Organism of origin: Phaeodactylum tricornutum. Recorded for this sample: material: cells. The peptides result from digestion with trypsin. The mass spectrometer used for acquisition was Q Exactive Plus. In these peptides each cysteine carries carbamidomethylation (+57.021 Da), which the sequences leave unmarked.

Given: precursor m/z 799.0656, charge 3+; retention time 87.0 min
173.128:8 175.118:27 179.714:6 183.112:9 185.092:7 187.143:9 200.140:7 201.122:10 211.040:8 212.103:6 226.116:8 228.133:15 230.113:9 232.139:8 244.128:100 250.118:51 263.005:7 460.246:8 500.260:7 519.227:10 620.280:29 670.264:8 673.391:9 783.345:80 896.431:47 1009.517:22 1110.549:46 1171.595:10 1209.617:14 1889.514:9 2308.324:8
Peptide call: LNADGTDPTTSLVTLLYCEVGR - 90%
Modifications: only the fixed ones; Elemental formula: C102H167N27O37S; Bonds covered: 10 of 21; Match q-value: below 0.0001; Protein: NIPSNAP domain-containing protein (PTTT1_LOCUS36386, A0A8J9TSN9); Location: 189-210; Protein's organism: Phaeodactylum tricornutum; Precursor neutral mass: 2394.175 Da; Residues the ladder does not order: L1-N2, A3-L12, E19-V20
Peak annotations:
175.12	y1
232.14	y2
460.25	y4
620.28	y5
783.35	y6
896.43	y7
1009.52	y8
1110.55	y9
1209.62	y10
228.13	b2
670.26	b7-NH3
200.14	a2
173.13	internal-SL-CO
183.11	internal-SL-H2O
201.12	internal-SL